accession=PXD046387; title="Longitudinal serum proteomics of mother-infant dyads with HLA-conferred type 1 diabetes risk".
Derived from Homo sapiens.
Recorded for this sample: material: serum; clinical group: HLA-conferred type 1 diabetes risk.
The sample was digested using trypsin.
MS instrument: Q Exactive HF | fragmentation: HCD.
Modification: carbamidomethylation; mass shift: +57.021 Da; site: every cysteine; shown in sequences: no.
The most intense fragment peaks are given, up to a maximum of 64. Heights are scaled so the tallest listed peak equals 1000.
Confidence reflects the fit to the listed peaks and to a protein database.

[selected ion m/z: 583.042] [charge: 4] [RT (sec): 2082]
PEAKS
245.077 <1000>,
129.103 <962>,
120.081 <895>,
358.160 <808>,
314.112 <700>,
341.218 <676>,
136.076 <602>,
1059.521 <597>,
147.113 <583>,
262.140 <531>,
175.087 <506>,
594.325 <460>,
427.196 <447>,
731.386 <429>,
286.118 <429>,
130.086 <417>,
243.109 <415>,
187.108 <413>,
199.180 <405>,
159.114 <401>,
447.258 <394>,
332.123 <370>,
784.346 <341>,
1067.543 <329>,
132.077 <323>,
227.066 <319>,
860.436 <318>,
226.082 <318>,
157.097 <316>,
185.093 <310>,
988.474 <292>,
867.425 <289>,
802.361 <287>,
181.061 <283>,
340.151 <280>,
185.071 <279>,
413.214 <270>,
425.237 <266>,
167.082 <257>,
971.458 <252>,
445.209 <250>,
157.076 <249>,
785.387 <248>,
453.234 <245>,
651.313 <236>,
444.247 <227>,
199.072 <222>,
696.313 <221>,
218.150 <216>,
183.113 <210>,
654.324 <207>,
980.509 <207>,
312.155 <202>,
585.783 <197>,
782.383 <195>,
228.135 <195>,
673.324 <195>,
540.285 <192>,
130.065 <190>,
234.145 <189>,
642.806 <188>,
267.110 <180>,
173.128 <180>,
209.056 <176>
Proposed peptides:
  EDLIW[Oxidation]ELLNQAQEHFGKDK, more likely than not
Annotated peaks: b2 at 245.077; y1-H2O at 129.103; Imm-F at 120.081; b3 at 358.160; W[Oxidation]E-H2O internal at 314.112; LLN internal at 341.218; y9 at 1059.521; y1 at 147.113; y2 at 262.140; y5 at 594.325; IW[Oxidation]E-H2O internal at 427.196; y6 at 731.386; y1-NH3 at 130.086; NQ internal at 243.109; y3-NH3^2 at 187.108; y4 at 447.258; W[Oxidation]E internal at 332.123; b6-H2O at 784.346; b2-H2O at 227.066; y7 at 860.436; y8 at 988.474; b6 at 802.361; b3-H2O at 340.151; y8-NH3 at 971.458; IW[Oxidation]E internal at 445.209; b4-H2O at 453.234; y11^2 at 651.313; y10-NH3^2 at 585.783; LN internal at 228.135; b5 at 673.324; y11-NH3^2 at 642.806; EH internal at 267.110